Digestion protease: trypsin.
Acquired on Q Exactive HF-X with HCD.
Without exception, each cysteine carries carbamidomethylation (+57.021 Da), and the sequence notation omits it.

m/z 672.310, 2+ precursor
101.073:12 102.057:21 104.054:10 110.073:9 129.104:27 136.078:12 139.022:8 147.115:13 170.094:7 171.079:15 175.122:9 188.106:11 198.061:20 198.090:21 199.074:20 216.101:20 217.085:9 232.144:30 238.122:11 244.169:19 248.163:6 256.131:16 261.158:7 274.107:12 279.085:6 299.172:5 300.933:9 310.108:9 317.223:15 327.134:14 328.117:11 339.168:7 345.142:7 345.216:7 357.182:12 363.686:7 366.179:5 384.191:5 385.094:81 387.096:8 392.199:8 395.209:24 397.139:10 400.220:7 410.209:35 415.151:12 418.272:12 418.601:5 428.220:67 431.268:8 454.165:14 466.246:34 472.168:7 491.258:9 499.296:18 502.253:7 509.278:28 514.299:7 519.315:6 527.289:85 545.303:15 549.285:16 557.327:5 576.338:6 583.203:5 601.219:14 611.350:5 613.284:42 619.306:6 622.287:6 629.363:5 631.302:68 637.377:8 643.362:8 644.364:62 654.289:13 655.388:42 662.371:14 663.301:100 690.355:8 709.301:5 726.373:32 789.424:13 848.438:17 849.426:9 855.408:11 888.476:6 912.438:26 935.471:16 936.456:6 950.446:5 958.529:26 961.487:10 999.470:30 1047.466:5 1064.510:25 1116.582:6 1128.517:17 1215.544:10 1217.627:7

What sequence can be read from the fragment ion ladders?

Given a precursor m/z of 672.310 and a charge of 2+, the neutral mass equals 1342.605 Da.

We read the y series from the C-terminus, starting from water plus a proton (19.018):
y1 175.122: +156.104 = R
y2 232.144: +57.022 = G
y3 395.209: +163.065 = Y
y4 466.246: +71.037 = A
y5 613.284: +147.038 = M(+15.99)
y6 726.373: +113.089 = L/I
y7 855.408: +129.035 = E
y8 912.438: +57.030 = G
y9 999.470: +87.032 = S
y10 1128.517: +129.047 = E
y11 1215.544: +87.027 = S
Last y ion to MH+: 128.07 = Q

Starting from a proton (1.007), the b series reads from the N-terminus:
b2 216.101: +215.094 = a mass that would fit N + T, or Q + S
b3 345.142: +129.041 = E

Peptide: QSESGEIM[+15.9949]AYGR | calculated mass: 1342.582 Da. Caveat: nothing in these steps tells L from I.

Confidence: very high
Fragment ions: y1 (175.12); y2 (232.14); y3 (395.21); y4 (466.25); y5 (613.28); y6 (726.37); y6(2+) (363.69); y7 (855.41); y8 (912.44); y9 (999.47); y10 (1128.52); y11 (1215.54); b2 (216.10); b3 (345.14); y5-CH4SO (549.29); y6-CH4SO (662.37); y8-CH4SO (848.44); y9-CH4SO (935.47); y10-CH4SO (1064.51); b2-H2O (198.09); b2-NH3 (199.07); b3-H2O (327.13); b3-NH3 (328.12); b4-NH3 (415.15); b5-NH3 (472.17); b6-NH3 (601.22); a1 (101.07); a2 (188.11); p-H2O(2+) (663.30); internal-ESG (274.11); immonium E (102.06); immonium M (104.05); immonium Y (136.08)